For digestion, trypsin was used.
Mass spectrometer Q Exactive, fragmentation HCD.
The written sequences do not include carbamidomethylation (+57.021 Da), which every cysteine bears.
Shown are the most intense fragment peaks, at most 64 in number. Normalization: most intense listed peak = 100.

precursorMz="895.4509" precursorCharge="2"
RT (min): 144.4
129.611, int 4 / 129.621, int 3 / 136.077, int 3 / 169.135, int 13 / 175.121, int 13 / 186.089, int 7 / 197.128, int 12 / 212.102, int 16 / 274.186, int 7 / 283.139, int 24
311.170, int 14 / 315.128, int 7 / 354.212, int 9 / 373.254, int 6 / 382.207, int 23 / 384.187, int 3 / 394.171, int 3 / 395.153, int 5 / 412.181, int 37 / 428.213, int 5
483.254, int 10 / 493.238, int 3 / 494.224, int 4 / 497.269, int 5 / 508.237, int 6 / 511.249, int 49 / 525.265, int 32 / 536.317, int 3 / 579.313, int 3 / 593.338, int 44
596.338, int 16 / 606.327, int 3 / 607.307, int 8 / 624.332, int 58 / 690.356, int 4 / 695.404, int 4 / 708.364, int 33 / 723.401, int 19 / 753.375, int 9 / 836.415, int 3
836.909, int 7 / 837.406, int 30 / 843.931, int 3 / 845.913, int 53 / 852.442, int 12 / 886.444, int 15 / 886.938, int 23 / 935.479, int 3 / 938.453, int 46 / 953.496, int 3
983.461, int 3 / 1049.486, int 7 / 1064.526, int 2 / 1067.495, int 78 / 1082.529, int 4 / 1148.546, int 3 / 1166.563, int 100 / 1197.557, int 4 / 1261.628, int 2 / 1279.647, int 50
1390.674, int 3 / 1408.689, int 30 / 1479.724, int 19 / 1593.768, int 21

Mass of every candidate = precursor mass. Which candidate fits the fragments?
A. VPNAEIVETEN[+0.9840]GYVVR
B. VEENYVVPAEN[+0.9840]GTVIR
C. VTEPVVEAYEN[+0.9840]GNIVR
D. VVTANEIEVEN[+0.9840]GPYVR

A, i.e. VPNAEIVETEN[+0.9840]GYVVR.

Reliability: confident, 99%
Fragment ions:
1166.563 y10
1067.495 y9
624.332 b6
845.913 y15++
1279.647 y11
511.249 b5
938.453 y8
593.338 y5
412.181 int PNAE
708.364 y6
525.265 int PNAEI
837.406 y7
1408.689 y12
283.139 int PNA
382.207 b4
886.938 precursor-NH3++
1593.768 y14
1479.724 y13
723.401 b7
212.102 int PN
596.338 a6
886.444 precursor-H2O++
311.170 b3
175.121 y1
169.135 a2
197.128 b2
852.442 b8
483.254 a5
354.212 a4
607.307 b6-NH3
274.186 y2
836.909 y15-H2O++
315.128 int NAE
1049.486 y9-H2O
373.254 y3
428.213 int NAEI
494.224 b5-NH3
695.404 a7
1197.557 b11
1082.529 b10
1390.674 y12-H2O
536.317 y4
953.496 b9
493.238 b5-H2O
606.327 b6-H2O
935.479 b9-H2O
1148.546 y10-H2O
136.077 imm. Y
1064.526 b10-H2O
1261.628 y11-H2O